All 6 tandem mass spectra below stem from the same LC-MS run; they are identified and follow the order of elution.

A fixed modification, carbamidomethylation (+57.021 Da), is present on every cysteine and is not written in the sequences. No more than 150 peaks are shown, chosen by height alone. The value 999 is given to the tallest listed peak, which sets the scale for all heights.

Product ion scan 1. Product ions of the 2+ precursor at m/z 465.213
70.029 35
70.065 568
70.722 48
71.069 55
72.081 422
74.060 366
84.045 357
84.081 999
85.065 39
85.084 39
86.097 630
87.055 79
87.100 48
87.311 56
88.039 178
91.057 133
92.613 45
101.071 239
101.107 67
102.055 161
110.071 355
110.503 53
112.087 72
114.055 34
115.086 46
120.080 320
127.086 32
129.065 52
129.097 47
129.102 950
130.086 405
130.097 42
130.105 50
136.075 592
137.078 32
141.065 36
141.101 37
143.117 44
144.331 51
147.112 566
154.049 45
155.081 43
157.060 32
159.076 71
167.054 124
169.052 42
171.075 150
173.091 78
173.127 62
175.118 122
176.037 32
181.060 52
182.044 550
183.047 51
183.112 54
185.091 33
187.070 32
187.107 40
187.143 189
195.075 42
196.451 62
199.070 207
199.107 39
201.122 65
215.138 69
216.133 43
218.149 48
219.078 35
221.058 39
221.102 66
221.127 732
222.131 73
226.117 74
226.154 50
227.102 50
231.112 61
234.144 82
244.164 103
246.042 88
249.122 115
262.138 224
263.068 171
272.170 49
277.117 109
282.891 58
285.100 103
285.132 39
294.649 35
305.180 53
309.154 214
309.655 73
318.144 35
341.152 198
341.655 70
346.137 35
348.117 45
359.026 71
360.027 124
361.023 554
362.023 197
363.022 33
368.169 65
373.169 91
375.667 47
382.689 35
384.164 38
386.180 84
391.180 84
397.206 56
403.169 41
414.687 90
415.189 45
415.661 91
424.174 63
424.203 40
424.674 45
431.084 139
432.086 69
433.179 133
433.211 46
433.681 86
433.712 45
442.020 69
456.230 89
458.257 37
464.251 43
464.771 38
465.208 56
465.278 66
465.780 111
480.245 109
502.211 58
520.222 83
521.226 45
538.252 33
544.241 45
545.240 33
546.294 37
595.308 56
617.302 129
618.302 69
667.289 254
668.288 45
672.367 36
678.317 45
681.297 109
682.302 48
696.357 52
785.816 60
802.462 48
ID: TFHM[+15.9949]YSK
ID confidence: very high, 99%
PTMs: oxidation on M4
Matched intensity: 41%
Bonds covered: 6 of 6
Explained peaks:
84.08: immonium K-NH3
129.10: y1-H2O
221.13: a2
136.08: immonium Y
147.11: y1
130.09: y1-NH3
74.06: a1
110.07: immonium H
120.08: immonium F
309.15: y5-CH4SO^2+
341.15: y5^2+
617.30: y5-CH4SO
249.12: b2
480.25: y4-CH4SO
681.30: y5
414.69: y6^2+
386.18: b3
234.14: y2
222.13: a2 isotope
309.66: y5-CH4SO^2+ isotope
341.66: y5^2+ isotope
618.30: y5-CH4SO isotope
101.11: immonium K
368.17: b3-H2O
231.11: b2-H2O
397.21: y3
465.21: precursor^2+
130.11: y1-H2O isotope
682.30: y5 isotope
433.21: precursor-CH4SO^2+
415.19: y6^2+ isotope
544.24: y4
433.71: precursor-CH4SO^2+ isotope
216.13: y2-H2O
85.08: immonium K-NH3 isotope
382.69: y6-CH4SO^2+
545.24: y4 isotope
137.08: immonium Y isotope

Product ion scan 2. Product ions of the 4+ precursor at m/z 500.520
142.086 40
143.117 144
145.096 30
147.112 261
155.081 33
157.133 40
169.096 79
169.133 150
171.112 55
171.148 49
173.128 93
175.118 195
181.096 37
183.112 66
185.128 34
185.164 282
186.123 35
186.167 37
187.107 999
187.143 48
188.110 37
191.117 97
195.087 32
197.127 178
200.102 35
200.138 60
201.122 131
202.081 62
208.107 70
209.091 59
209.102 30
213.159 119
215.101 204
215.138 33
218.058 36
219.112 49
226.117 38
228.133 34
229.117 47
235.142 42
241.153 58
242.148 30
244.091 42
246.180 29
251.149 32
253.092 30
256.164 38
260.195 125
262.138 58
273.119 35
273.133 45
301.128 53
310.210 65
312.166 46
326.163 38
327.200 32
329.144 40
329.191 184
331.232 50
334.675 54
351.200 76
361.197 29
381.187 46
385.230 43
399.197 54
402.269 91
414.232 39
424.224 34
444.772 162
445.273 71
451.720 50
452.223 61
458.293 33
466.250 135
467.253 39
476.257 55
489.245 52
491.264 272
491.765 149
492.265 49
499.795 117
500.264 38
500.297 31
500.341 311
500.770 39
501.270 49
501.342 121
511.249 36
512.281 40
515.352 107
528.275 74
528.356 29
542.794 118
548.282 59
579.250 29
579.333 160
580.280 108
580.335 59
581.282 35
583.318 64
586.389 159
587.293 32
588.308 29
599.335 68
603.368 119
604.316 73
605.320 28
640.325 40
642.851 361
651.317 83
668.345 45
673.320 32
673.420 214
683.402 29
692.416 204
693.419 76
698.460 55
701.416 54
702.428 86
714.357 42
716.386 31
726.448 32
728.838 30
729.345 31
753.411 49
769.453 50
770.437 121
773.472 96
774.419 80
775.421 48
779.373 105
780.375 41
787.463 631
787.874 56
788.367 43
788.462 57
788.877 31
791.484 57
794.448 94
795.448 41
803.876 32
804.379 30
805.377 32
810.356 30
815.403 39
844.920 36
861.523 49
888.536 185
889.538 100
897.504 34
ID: IVVLTQGKDETTMALHDK
ID confidence: high, 90%
PTMs: none
Matched intensity: 10%
Bonds covered: 10 of 17
Explained peaks:
185.16: a2
147.11: y1
213.16: b2
583.32: y5
262.14: y2
787.87: y14^2+
399.20: y3
381.19: y3-H2O
714.36: y6
512.28: y4
815.40: y7
186.17: a2 isotope
200.10: y3^2+
673.32: y12^2+
729.35: y13-NH3^2+ isotope
728.84: y13-NH3^2+

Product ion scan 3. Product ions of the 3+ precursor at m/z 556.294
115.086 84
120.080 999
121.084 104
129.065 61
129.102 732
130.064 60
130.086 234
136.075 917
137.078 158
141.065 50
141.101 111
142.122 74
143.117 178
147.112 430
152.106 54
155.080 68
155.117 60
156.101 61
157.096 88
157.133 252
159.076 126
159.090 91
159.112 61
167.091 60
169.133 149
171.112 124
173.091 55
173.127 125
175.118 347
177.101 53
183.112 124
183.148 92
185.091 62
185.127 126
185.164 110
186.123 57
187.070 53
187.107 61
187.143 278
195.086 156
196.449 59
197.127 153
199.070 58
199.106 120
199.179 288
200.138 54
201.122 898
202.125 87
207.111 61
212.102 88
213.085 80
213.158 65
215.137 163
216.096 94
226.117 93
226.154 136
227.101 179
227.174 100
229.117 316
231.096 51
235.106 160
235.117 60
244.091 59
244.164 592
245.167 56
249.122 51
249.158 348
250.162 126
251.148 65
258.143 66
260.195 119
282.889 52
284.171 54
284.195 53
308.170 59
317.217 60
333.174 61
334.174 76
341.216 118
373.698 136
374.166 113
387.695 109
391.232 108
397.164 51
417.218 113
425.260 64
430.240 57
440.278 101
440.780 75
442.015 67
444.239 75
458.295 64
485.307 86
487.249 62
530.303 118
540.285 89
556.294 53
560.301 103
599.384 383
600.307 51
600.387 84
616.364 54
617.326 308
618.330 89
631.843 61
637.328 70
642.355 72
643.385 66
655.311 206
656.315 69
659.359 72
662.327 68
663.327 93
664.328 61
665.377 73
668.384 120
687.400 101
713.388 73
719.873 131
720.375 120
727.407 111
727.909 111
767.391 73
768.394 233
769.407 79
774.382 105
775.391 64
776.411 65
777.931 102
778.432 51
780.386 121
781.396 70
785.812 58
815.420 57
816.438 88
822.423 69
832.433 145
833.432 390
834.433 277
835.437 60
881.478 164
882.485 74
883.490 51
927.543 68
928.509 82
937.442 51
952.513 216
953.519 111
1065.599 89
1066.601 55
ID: DIGHITHLYPEFPK
ID confidence: very high, 99%
PTMs: none
Matched intensity: 37%
Bonds covered: 10 of 13
Explained peaks:
120.08: immonium F
136.08: immonium Y
201.12: a2
129.10: y1-H2O
244.16: y2
147.11: y1
229.12: b2
617.33: y5
130.09: y1-NH3
137.08: immonium Y isotope
226.15: y2-H2O
719.87: y12^2+
780.39: y6
720.38: y12^2+ isotope
374.17: internal PEF
387.70: b7^2+
391.23: y3
774.38: b7
121.08: immonium F isotope
618.33: y5 isotope
212.10: b4^2+
202.13: a2 isotope
444.24: b8^2+
637.33: b6
258.14: a3
776.41: y13^2+
775.39: b7 isotope
308.17: internal IGH
245.17: y2 isotope

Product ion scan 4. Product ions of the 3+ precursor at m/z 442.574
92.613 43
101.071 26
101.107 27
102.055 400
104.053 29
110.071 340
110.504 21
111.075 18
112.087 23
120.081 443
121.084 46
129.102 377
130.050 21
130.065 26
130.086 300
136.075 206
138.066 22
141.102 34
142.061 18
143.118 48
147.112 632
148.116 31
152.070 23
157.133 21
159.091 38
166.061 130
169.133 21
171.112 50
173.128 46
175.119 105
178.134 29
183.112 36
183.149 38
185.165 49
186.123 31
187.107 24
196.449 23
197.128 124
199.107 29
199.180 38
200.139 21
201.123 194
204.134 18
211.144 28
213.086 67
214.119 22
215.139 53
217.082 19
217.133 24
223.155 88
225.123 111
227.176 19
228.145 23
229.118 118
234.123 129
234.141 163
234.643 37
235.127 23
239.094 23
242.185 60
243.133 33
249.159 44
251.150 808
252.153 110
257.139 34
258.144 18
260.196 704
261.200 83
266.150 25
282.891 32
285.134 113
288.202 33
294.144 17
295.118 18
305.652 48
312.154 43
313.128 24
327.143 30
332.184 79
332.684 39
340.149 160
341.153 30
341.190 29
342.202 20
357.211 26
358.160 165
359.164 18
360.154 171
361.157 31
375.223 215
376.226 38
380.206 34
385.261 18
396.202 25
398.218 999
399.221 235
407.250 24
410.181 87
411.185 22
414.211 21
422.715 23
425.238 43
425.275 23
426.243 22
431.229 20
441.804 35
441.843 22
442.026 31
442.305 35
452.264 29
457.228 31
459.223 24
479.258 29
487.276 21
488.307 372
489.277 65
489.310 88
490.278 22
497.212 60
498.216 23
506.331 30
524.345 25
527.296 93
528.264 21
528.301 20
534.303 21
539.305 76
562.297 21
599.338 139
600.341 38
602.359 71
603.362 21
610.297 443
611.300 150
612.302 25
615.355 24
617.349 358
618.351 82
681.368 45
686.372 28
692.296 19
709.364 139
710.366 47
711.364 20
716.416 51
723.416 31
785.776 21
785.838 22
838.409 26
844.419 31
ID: LHFPDVELDIK
ID confidence: very high, 99%
PTMs: none
Matched intensity: 73%
Bonds covered: 8 of 10
Explained peaks:
398.22: b3
251.15: b2
260.20: y2
147.11: y1
120.08: immonium F
610.30: b5
102.06: immonium E
129.10: y1-H2O
488.31: y4
617.35: y5
110.07: immonium H
130.09: y1-NH3
399.22: b3 isotope
375.22: y3
201.12: internal VE-CO
360.15: internal FPD
358.16: internal ELD
340.15: internal ELD-H2O
611.30: b5 isotope
599.34: y5-H2O
709.36: b6
229.12: internal VE
285.13: internal HF
225.12: internal EL-H2O
252.15: b2 isotope
489.31: y4 isotope
223.16: a2
261.20: y2 isotope
618.35: y5 isotope
213.09: internal PD
242.19: y2-H2O
497.21: internal HFPD
215.14: internal EL-CO
716.42: y6
305.65: b5^2+
710.37: b6 isotope
121.08: immonium F isotope
681.37: a6
312.15: internal PDV
600.34: y5-H2O isotope
376.23: y3 isotope
257.14: internal HF-CO
380.21: b3-H2O
243.13: internal EL
148.12: y1 isotope
361.16: internal FPD isotope
457.23: internal DVEL
341.15: internal ELD-H2O isotope
101.11: immonium K
838.41: b7
357.21: y3-H2O
612.30: b5 2nd isotope
459.22: internal FPDV
498.22: internal HFPD isotope
711.36: b6 2nd isotope
342.20: internal VEL
359.16: internal ELD isotope
111.08: immonium H isotope

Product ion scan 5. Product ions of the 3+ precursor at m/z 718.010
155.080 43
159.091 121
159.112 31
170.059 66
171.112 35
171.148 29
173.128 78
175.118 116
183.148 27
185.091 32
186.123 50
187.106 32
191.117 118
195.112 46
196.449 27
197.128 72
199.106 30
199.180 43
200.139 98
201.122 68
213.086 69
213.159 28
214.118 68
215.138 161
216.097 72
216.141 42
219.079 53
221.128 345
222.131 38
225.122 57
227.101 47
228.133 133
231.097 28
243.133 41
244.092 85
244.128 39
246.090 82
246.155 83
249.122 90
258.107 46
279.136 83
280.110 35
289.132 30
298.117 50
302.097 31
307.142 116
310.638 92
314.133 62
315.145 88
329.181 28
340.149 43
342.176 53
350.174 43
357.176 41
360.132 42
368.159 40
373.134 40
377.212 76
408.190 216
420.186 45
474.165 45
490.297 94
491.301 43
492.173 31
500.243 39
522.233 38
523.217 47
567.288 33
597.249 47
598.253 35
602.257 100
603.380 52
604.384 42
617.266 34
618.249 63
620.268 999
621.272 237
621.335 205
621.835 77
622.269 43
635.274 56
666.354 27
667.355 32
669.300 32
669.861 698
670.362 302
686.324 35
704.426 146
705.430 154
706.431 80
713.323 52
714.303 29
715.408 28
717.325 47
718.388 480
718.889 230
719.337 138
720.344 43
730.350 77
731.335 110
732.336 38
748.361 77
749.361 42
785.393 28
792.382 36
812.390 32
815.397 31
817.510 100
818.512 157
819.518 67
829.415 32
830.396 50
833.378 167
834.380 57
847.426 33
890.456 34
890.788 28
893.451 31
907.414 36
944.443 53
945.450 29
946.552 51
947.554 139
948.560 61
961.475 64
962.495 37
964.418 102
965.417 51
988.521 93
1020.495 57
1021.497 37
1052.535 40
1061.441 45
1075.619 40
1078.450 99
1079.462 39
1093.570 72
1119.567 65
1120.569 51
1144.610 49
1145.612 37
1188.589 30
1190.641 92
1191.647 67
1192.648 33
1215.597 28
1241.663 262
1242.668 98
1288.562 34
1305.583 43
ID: TFGNTNLVNLNMNVPDTCK
ID confidence: very high, 99%
PTMs: only the fixed ones
Matched intensity: 32%
Bonds covered: 12 of 18
Explained peaks:
620.27: y5
221.13: a2
621.27: y5 isotope
408.19: y3
833.38: y7
307.14: y2
731.34: b7-NH3
964.42: y8
602.26: y5-H2O
310.64: y5^2+
249.12: b2
748.36: b7
730.35: b7-H2O
961.48: b9
618.25: b6-NH3
314.13: internal PDT
834.38: y7 isotope
635.27: b6
342.18: internal NLN
944.44: b9-NH3
965.42: y8 isotope
830.40: b8-NH3
523.22: y4
420.19: b4
474.17: internal PDTC
1061.44: y9-NH3
1305.58: y11
749.36: b7 isotope
360.13: internal NMN
732.34: b7-NH3 isotope
222.13: a2 isotope
617.27: b6-H2O
1288.56: y11-NH3
847.43: b8
829.42: b8-H2O
1188.59: b11
289.13: y2-H2O
945.45: b9-NH3 isotope
329.18: internal TNL
Likely also present: PPPGVCLNILEAR (2+, m/z 718.39): y1 175.12, b2 195.11, y2 246.16, y6 715.41, y8 988.52, y10 1144.61, y11 1241.66

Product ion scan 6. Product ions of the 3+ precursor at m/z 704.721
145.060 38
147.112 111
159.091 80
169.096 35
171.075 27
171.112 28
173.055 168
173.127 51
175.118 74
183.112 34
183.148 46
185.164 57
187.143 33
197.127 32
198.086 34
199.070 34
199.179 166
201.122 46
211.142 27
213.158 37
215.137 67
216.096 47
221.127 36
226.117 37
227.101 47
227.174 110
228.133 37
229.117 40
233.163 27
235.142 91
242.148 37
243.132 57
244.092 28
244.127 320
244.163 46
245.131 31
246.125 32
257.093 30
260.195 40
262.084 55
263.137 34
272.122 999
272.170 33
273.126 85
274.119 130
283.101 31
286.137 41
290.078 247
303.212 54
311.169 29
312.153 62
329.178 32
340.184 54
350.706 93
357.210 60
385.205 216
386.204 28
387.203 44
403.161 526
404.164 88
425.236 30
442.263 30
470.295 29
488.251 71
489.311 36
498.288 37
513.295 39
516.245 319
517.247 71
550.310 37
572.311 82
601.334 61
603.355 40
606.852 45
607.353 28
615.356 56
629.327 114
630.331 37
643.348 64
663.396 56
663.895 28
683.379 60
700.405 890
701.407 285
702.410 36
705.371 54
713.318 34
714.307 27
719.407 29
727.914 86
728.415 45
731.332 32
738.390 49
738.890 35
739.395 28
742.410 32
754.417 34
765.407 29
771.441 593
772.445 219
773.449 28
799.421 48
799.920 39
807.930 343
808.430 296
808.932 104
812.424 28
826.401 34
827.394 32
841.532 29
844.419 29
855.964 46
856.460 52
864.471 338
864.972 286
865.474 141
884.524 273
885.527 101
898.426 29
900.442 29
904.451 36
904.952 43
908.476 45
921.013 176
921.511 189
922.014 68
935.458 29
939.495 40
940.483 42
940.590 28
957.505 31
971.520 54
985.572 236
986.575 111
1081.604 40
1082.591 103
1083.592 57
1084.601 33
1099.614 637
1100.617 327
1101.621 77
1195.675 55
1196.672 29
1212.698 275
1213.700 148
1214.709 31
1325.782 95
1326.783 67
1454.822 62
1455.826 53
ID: DGVILCELINTLAPNSVRK
ID confidence: very high, 99%
PTMs: only the fixed ones
Matched intensity: 82%
Bonds covered: 16 of 18
Explained peaks:
272.12: b3
700.41: y6
1099.61: y10
771.44: y7
403.16: internal LCE
807.93: y14^2+
864.47: y15^2+
1100.62: y10 isotope
244.13: a3
516.25: internal ILCE
808.43: y14^2+ isotope
864.97: y15^2+ isotope
701.41: y6 isotope
1212.70: y11
884.52: y8
290.08: internal CE
985.57: y9
772.45: y7 isotope
385.21: b4
921.51: y16^2+ isotope
921.01: y16^2+
173.06: b2
199.18: internal IL-CO
1213.70: y11 isotope
865.47: y15^2+ 2nd isotope
274.12: internal LC
986.58: y9 isotope
147.11: y1
227.17: internal IL
808.93: y14^2+ 2nd isotope
1082.59: y10-NH3
885.53: y8 isotope
1325.78: y12
350.71: y6^2+
404.16: internal LCE isotope
727.91: y13^2+
273.13: b3 isotope
1101.62: y10 2nd isotope
517.25: internal ILCE isotope
922.01: y16^2+ 2nd isotope
215.14: internal TL
1326.78: y12 isotope
1454.82: y13
357.21: a4
683.38: y6-NH3
243.13: internal EL
185.16: internal VI-CO
1083.59: y10-NH3 isotope
663.40: y12^2+
262.08: internal CE-CO
1195.68: y11-NH3
303.21: y2
1455.83: y13 isotope
856.46: y15-NH3^2+ isotope
799.42: y14-NH3^2+
216.10: internal NT
855.96: y15-NH3^2+
728.42: y13^2+ isotope
606.85: y11^2+
387.20: internal ILC
603.36: y5
1081.60: y10-H2O
799.92: y14-NH3^2+ isotope
145.06: a2
213.16: internal VI
498.29: b5
550.31: y10^2+
228.13: internal IN
489.31: y4
702.41: y6 2nd isotope
169.10: internal AP
198.09: internal NT-H2O
754.42: y7-NH3
1084.60: y10-NH3 2nd isotope
187.14: internal TL-CO
329.18: internal INT
197.13: internal TL-H2O
246.13: internal LC-CO
245.13: a3 isotope
1214.71: y11 2nd isotope
442.26: internal LINT
1196.67: y11-NH3 isotope
470.30: a5
719.41: y13-NH3^2+
900.44: b8
311.17: internal INT-H2O
773.45: y7 2nd isotope
607.35: y11^2+ isotope
663.90: y12^2+ isotope

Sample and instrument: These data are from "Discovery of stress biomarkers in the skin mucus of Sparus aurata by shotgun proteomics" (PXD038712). Organism: Sparus aurata. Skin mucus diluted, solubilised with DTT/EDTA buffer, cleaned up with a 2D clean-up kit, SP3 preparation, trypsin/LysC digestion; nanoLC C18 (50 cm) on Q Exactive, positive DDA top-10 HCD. Experimental condition: material: skin mucus; treatment: hypoxia. Digested with trypsin. Instrument used: Q Exactive.